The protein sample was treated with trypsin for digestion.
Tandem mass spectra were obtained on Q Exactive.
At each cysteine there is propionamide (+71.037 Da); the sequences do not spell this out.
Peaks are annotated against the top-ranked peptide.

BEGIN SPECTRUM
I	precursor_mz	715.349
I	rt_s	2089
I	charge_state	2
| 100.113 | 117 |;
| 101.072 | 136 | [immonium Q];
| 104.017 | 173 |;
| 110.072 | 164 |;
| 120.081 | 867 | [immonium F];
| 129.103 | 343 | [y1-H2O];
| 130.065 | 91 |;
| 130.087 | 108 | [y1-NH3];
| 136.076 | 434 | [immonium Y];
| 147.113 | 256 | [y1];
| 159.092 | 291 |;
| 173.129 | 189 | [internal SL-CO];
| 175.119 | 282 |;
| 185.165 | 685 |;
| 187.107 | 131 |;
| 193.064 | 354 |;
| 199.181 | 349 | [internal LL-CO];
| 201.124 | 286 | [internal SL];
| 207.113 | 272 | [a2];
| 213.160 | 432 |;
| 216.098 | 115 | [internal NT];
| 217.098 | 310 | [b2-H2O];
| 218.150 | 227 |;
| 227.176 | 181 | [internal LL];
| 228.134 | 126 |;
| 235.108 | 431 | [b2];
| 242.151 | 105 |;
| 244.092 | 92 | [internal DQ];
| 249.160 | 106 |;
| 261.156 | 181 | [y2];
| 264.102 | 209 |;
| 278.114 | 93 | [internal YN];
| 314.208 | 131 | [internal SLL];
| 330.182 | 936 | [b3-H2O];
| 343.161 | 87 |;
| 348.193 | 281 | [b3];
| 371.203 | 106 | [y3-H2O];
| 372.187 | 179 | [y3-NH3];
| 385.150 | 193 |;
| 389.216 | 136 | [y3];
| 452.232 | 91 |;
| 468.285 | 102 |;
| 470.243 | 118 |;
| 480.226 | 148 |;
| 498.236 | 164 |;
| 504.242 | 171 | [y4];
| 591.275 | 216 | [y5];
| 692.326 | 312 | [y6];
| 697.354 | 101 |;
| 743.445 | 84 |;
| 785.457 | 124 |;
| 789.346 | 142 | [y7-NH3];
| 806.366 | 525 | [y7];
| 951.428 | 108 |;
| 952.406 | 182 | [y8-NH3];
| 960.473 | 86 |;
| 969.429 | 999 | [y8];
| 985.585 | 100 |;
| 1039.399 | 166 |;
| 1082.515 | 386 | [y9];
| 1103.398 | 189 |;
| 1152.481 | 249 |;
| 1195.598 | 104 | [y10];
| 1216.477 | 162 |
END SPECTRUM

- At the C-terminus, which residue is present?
  K, lysine.

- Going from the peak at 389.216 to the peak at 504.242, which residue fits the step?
  The gap is 115.026, which matches aspartate (D), residue mass 115.027.

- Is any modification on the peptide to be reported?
  No, there is none to report.

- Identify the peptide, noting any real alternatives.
    FSLLYNTSDQNK (0.90)

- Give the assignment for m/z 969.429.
  mz=969.429; ion=y8; description=the last 8 residues (YNTSDQNK), charge 1+

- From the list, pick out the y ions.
  y1, y2, y3, y4, y5, y6, y7, y8, y9 and y10.

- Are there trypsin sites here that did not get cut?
  No, none.

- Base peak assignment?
  The peak at m/z 969.429 is assigned to y8, which represents the last 8 residues (YNTSDQNK), charge 1+.